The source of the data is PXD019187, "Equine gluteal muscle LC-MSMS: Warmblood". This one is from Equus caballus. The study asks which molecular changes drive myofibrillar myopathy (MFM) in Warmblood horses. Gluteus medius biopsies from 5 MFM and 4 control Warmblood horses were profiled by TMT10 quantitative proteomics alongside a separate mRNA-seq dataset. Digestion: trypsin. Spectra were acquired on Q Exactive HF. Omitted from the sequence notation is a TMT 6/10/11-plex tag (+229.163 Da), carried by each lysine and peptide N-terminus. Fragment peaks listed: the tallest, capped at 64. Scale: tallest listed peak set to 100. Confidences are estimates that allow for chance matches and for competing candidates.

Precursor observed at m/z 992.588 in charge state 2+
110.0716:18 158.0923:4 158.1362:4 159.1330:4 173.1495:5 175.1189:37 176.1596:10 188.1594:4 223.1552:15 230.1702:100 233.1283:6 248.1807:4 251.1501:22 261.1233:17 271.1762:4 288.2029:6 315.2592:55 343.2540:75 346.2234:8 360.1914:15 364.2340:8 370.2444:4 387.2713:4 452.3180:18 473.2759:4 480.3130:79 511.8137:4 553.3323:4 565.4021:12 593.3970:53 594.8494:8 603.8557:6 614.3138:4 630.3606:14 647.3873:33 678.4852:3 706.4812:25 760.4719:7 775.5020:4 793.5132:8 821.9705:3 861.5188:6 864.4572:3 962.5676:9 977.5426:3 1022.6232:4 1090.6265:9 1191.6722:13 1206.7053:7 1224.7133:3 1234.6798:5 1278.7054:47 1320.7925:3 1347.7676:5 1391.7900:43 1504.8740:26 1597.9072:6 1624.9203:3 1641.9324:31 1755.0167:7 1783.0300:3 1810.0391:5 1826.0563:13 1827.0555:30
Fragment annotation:
m/z 175.1189: y1 +R
m/z 288.2029: y2 +L
m/z 387.2713: y3 +V
m/z 647.3873: y5 +PY
m/z 760.4719: y6 +I
m/z 861.5188: y7 +T
m/z 962.5676: y8 +T
m/z 1090.6265: y9 +Q
m/z 1191.6722: y10 +T
m/z 1278.7054: y11 +S
m/z 1391.7900: y12 +I
m/z 1504.8740: y13 +L
m/z 1641.9324: y14 +H
m/z 343.2540: b1 +I
m/z 480.3130: b2 +H
m/z 593.3970: b3 +L
m/z 706.4812: b4 +I
m/z 793.5132: b5 +S
m/z 1022.6232: b7 +TQ
m/z 511.8137: b7 2+
m/z 1224.7133: b9 +TT
m/z 1597.9072: b12 +IPY
m/z 158.0923: y1-NH3
m/z 271.1762: y2-NH3
m/z 370.2444: y3-NH3
m/z 630.3606: y5-NH3
m/z 473.2759: y8-NH3 2+
m/z 775.5020: b5-H2O
m/z 553.3323: b8-H2O 2+
m/z 1206.7053: b9-H2O
m/z 603.8557: b9-H2O 2+
m/z 315.2592: a1
m/z 452.3180: a2
m/z 565.4021: a3
m/z 678.4852: a4
m/z 223.1552: internal HL-CO
m/z 233.1283: internal PY-CO
m/z 251.1501: internal HL
m/z 261.1233: internal PY
m/z 360.1914: internal PYV
m/z 364.2340: internal HLI
m/z 110.0716: imm H
m/z 230.1702: tag ion
Matches:
* IHLISTQTTIPYVLR (0.99)
PTMs: only the fixed ones
Chemical formula: C89[13C]4H155N22[15N]O24
Monoisotopic mass: 1983.1720 Da
Explained intensity: 87%
Cleavages seen: 13 of 14
Order not shown by the fragments: P11-Y12